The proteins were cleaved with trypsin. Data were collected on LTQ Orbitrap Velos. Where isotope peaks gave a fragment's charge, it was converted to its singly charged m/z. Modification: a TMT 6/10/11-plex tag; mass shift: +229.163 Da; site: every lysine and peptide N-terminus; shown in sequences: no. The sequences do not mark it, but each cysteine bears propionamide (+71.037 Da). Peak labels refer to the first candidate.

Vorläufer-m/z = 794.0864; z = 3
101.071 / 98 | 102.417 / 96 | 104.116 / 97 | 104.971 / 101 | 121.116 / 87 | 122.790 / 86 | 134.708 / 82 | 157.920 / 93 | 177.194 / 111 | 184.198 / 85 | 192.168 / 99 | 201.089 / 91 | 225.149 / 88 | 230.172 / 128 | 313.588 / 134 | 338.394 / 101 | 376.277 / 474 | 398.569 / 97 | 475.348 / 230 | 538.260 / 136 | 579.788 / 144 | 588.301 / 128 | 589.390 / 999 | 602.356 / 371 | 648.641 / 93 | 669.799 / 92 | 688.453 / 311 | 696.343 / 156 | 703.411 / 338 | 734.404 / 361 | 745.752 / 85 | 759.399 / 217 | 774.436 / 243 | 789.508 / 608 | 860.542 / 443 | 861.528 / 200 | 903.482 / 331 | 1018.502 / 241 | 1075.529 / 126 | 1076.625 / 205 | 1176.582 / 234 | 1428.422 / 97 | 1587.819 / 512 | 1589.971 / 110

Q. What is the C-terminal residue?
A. Lysine, i.e. K.

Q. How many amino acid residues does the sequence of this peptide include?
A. 18 residues in total.

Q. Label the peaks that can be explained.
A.
mz,ion
376.277,y1
475.348,y2
589.390,y3
688.453,y4
789.508,y5
860.542,y6
1076.625,y8
602.356,b3
703.411,b4
774.436,b5
903.482,b6
1018.502,b7
1075.529,b8
1176.582,b9
201.089,int AE
101.071,Q immonium
230.172,tag ion

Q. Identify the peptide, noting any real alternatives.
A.
1. CVVTAEDGTQSEATVNVK | 0.99